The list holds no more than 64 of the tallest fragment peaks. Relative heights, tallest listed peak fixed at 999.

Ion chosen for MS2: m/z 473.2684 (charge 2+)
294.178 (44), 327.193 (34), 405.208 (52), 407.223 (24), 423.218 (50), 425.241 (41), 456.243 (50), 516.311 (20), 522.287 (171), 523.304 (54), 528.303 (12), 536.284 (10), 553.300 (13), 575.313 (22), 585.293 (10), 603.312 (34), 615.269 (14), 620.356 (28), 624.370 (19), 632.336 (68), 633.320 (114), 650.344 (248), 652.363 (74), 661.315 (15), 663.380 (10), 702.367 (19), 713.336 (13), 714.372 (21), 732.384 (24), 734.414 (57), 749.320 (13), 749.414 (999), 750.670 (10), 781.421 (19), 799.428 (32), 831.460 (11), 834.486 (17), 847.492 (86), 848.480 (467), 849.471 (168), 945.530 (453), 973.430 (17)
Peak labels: y2 +FK (294.18), y3 +E (423.22), y4 +V (522.29), y5 +Q (650.34), y6 +V (749.41), y7 +V (848.48), b6 (652.36), b7 +F (799.43), y3-H2O (405.21), y5-H2O (632.34), y5-NH3 (633.32), y6-NH3 (732.38), y7-NH3 (831.46), b4-NH3 (407.22), b7-H2O (781.42), a6 (624.37), precursor (945.53), internal-VQVE (456.24)
Possible peptides: {"PVVQVEFK": "99%"}
Modified residues: none
Elemental formula: C45H72N10O12
Monoisotopic mass: 944.5331 Da
Bond coverage: 7 of 7
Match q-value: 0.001
From protein: Heat shock protein 70 (PDIGIT_LOCUS3499, A0A9W4XRU6)
Position in protein: 99-106
Residues the ladder does not order: none

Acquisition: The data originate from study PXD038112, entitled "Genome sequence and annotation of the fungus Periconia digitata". Organism of origin: Periconia digitata. Sample conditions: strain: Y3 (CNCM I-4278); material: mycelium. Enzyme: trypsin. Instrument of acquisition: timsTOF Pro.